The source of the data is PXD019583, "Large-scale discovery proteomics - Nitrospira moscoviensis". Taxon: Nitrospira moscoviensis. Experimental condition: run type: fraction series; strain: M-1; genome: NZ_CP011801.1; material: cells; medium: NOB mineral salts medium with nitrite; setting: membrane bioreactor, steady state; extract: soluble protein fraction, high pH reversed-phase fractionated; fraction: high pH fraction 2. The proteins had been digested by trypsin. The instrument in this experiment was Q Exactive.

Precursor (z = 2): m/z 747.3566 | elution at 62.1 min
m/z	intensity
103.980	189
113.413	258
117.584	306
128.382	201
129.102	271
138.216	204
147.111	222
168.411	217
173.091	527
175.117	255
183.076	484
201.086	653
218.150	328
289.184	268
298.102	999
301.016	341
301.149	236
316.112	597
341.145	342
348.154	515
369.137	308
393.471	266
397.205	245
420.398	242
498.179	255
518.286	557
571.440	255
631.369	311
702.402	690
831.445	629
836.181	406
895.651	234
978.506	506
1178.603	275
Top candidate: EADAEFEAITQAAK - 99%
Chemical formula: C64H100N16O25; Precursor error: -4.0 ppm; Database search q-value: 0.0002; Taxon: Nitrospira moscoviensis; Residues whose order the peaks leave open: E1-A2, A4-E5, T10-Q11
Fragment ions: 129.102 (y_1-H2O), 147.111 (y_1), 173.091 (a_2), 183.076 (b_2-H2O), 201.086 (b_2), 218.150 (y_2), 289.184 (y_3), 298.102 (b_3-H2O), 301.149 (internal-TQA), 316.112 (b_3), 348.154 (internal-AEF), 369.137 (b_4-H2O), 498.179 (b_5-H2O), 518.286 (y_5), 631.369 (y_6), 702.402 (y_7), 831.445 (y_8), 978.506 (y_9), 1178.603 (y_11)